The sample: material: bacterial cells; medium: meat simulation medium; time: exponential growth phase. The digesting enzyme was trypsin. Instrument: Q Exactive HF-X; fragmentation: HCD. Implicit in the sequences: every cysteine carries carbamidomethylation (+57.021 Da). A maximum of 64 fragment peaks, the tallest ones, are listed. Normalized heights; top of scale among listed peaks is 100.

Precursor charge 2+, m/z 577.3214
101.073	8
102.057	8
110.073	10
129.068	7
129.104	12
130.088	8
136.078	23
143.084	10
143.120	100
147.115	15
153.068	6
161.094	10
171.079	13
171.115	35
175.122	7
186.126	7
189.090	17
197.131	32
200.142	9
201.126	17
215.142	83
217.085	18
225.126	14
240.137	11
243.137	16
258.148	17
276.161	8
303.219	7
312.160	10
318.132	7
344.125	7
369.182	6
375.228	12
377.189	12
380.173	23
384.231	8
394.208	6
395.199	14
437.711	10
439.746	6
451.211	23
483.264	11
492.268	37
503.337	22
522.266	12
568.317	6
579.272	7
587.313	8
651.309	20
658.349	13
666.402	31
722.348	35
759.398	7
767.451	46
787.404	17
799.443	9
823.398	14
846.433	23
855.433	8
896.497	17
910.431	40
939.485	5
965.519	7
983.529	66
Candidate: GISETYTVRK [99%]
Mods: none; Chemical formula: C50H84N14O17; Monoisotopic mass: 1152.6139 Da; Cleavages seen: 7 of 9; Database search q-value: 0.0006; Observed mass: 1152.628 Da; Peptide ends: one end was not made by the enzyme; Order not fixed by the main ion series: G1-I2, T7-V8
Peak identities:
101.073	8 "unassigned"
102.057	8 "E immonium"
110.073	10 "unassigned"
129.068	7 "unassigned"
129.104	12 "y1-H2O"
130.088	8 "y1-NH3"
136.078	23 "Y immonium"
143.084	10 "unassigned"
143.120	100 "a2"
147.115	15 "y1"
153.068	6 "unassigned"
161.094	10 "unassigned"
171.079	13 "unassigned"
171.115	35 "b2"
175.122	7 "unassigned"
186.126	7 "unassigned"
189.090	17 "int SE-CO"
197.131	32 "unassigned"
200.142	9 "unassigned"
201.126	17 "int IS"
215.142	83 "unassigned"
217.085	18 "int SE"
225.126	14 "unassigned"
240.137	11 "b3-H2O"
243.137	16 "unassigned"
258.148	17 "b3"
276.161	8 "unassigned"
303.219	7 "y2"
312.160	10 "unassigned"
318.132	7 "int SET"
344.125	7 "unassigned"
369.182	6 "b4-H2O"
375.228	12 "y6-H2O^2+"
377.189	12 "unassigned"
380.173	23 "unassigned"
384.231	8 "y6^2+"
394.208	6 "unassigned"
395.199	14 "unassigned"
437.711	10 "unassigned"
439.746	6 "y7-H2O^2+"
451.211	23 "unassigned"
483.264	11 "y8-H2O^2+"
492.268	37 "y8^2+"
503.337	22 "y4"
522.266	12 "unassigned"
568.317	6 "precursor-H2O^2+"
579.272	7 "unassigned"
587.313	8 "unassigned"
651.309	20 "b6"
658.349	13 "unassigned"
666.402	31 "y5"
722.348	35 "unassigned"
759.398	7 "unassigned"
767.451	46 "y6"
787.404	17 "unassigned"
799.443	9 "unassigned"
823.398	14 "unassigned"
846.433	23 "unassigned"
855.433	8 "unassigned"
896.497	17 "y7"
910.431	40 "unassigned"
939.485	5 "unassigned"
965.519	7 "y8-H2O"
983.529	66 "y8"